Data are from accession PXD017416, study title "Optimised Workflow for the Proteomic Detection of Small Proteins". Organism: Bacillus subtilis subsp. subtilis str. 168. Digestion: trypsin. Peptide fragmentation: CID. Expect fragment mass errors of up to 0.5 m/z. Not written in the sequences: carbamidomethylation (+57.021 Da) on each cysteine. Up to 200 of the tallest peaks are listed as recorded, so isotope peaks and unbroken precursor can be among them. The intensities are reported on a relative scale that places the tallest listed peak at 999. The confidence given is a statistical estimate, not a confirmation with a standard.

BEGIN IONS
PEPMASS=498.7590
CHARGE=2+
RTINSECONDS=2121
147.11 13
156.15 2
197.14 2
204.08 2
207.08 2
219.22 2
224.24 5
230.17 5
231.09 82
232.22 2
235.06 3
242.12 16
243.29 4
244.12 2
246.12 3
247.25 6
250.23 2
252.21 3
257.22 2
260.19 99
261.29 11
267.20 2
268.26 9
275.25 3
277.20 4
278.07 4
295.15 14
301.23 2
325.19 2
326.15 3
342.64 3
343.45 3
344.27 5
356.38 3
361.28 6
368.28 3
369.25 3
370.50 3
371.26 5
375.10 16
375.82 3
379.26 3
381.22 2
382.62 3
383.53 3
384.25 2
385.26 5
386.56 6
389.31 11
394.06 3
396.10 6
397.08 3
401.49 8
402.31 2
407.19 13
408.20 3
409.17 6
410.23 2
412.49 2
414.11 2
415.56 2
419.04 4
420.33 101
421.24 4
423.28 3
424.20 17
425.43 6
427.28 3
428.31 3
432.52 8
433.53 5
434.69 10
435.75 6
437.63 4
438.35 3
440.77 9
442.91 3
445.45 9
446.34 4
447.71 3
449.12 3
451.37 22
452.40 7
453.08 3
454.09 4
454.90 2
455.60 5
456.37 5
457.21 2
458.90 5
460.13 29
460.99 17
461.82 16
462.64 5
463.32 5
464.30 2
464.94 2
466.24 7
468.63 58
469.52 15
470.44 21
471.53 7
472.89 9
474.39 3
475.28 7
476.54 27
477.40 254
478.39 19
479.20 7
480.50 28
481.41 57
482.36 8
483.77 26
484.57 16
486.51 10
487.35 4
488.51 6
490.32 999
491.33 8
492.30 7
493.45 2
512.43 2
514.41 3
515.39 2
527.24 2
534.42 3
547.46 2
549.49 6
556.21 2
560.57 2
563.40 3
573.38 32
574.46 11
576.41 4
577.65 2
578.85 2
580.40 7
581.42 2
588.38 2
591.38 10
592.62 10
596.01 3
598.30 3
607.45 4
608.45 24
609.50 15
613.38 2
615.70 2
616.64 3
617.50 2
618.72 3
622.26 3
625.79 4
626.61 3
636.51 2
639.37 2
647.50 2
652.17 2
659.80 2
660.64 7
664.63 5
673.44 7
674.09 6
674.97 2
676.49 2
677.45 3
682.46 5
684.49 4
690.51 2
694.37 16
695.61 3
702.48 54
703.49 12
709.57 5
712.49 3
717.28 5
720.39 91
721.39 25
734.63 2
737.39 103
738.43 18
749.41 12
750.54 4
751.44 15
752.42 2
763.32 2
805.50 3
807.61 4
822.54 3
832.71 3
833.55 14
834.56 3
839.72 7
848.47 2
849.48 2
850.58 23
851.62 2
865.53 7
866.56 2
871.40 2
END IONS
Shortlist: {"[Carbamyl]-NHEALEIK": "90%"}
Molecular formula: C42H69N13O15
Mass error: -0.2 ppm
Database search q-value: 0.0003
Source protein: Large ribosomal subunit protein uL10 (rplJ, P42923)
Measured neutral mass: 995.503 Da
Residues the ladder does not order: A4-L5
Marked peaks:
- y2, 260.19
- y7++, 420.33
- y5, 573.38
- y5 13C, 574.46
- b5, 608.45
- y6, 702.48
- y6 13C, 703.49
- b6-NH3, 720.39
- b6-NH3 13C, 721.39
- b6, 737.39
- b6 13C, 738.43
- b7, 850.58
- b7 13C, 851.62